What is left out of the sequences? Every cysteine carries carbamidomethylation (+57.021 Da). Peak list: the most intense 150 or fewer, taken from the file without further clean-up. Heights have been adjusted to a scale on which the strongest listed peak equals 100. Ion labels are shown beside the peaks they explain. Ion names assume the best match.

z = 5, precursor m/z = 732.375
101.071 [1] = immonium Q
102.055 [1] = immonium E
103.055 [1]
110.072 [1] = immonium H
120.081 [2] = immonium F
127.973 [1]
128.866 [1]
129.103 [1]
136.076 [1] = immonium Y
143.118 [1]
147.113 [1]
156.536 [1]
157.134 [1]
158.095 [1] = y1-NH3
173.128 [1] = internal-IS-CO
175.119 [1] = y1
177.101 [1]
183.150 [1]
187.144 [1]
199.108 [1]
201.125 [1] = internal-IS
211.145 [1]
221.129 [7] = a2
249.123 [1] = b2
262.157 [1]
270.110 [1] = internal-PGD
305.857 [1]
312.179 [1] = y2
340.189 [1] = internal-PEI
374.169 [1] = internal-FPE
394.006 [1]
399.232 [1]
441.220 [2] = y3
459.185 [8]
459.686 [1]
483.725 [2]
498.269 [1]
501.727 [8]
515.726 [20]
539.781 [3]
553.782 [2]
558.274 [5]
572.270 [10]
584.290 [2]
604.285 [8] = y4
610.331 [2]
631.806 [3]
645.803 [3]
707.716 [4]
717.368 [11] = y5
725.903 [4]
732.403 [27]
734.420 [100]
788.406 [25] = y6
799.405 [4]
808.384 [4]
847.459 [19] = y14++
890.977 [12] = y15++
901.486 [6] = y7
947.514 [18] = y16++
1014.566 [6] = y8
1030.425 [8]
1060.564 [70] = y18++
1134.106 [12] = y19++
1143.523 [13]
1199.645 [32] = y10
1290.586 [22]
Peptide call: TFPGDRPSCM[Oxidation]LLFPEISPFHIGQLLALYEHR
Assignment confidence: 0.90
Modified residues: oxidation on M10; Molecular formula: C168H253N43O45S2; Explained intensity: 47%; Cleavages seen: 15 of 30; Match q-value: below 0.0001; Observed mass: 3656.839 Da; Order not fixed by the main ion series: T1-F2, P3-L12, P14-E15, P18-I21, G22-Q23

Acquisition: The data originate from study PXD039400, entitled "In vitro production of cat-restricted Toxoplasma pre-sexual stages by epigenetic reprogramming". Organisms in this study: Homo sapiens and Toxoplasma gondii RH. Experimental condition: strain: RH AP2XII-1 mAID / AP2XI-2 mAID; material: infected human foreskin fibroblast cells; genotype: AP2XII-1 and AP2XI-2 conditional double knockdown (auxin-inducible degron); treatment: indole-3-acetic acid (AP2 depletion); time: 48 h; medium: DMEM with 10% fetal bovine serum. Digestion was done with trypsin. Instrument of acquisition: Q Exactive HF.